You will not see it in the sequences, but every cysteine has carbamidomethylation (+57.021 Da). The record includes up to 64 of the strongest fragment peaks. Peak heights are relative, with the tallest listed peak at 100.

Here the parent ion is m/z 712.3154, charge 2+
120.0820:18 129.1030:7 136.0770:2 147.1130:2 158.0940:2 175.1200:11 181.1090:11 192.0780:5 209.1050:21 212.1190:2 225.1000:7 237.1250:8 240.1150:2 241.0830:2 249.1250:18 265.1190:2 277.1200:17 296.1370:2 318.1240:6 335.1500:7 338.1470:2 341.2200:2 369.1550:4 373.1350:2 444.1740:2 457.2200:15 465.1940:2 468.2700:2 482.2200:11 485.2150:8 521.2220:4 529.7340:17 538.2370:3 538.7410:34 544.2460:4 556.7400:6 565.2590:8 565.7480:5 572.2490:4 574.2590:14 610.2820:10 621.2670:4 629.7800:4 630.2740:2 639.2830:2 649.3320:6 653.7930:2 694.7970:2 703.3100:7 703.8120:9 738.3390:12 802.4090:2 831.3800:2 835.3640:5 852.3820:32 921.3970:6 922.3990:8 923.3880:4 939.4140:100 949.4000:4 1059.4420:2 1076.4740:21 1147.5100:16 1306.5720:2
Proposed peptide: FEAHSNQQFCR (prob. 99%)
Mass error: +4.5 ppm
Matched intensity: 82%
Bond coverage: 9 of 10
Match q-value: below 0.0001
Stretches of unproven order: F1-E2
Identified fragments:
120.0820 18 immonium F
129.1030 7 unassigned
136.0770 2 unassigned
147.1130 2 unassigned
158.0940 2 y_1-NH3
175.1200 11 y_1
181.1090 11 int(AH-CO)
192.0780 5 unassigned
209.1050 21 int(AH)
212.1190 2 unassigned
225.1000 7 int(HS)
237.1250 8 unassigned
240.1150 2 unassigned
241.0830 2 unassigned
249.1250 18 a_2
265.1190 2 unassigned
277.1200 17 b_2
296.1370 2 int(AHS)
318.1240 6 y_2-NH3
335.1500 7 y_2
338.1470 2 int(EAH)
341.2200 2 unassigned
369.1550 4 unassigned
373.1350 2 unassigned
444.1740 2 unassigned
457.2200 15 a_4
465.1940 2 y_3-NH3
468.2700 2 unassigned
482.2200 11 y_3
485.2150 8 b_4
521.2220 4 unassigned
529.7340 17 y_8-H2O^2
538.2370 3 unassigned
538.7410 34 y_8^2
544.2460 4 unassigned
556.7400 6 unassigned
565.2590 8 y_9-H2O^2
565.7480 5 y_9-NH3^2
572.2490 4 b_5
574.2590 14 y_9^2
610.2820 10 y_4
621.2670 4 unassigned
629.7800 4 y_10-H2O^2
630.2740 2 y_10-NH3^2
639.2830 2 unassigned
649.3320 6 unassigned
653.7930 2 unassigned
694.7970 2 unassigned
703.3100 7 precursor-H2O^2
703.8120 9 precursor-H2O^2 13C
738.3390 12 y_5
802.4090 2 unassigned
831.3800 2 unassigned
835.3640 5 unassigned
852.3820 32 y_6
921.3970 6 y_7-H2O
922.3990 8 unassigned
923.3880 4 unassigned
939.4140 100 y_7
949.4000 4 unassigned
1059.4420 2 y_8-NH3
1076.4740 21 y_8
1147.5100 16 y_9
1306.5720 2 unassigned

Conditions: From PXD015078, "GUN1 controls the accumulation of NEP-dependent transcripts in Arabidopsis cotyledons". The sample under study is from Arabidopsis thaliana. The sample: strain: Col-0; genotype: wild type; material: seedlings (cotyledons); treatment: none (no lincomycin); time: 6 days after sowing; extract: soluble protein fraction. Protein digestion was performed with trypsin. Analysis was carried out on Q Exactive.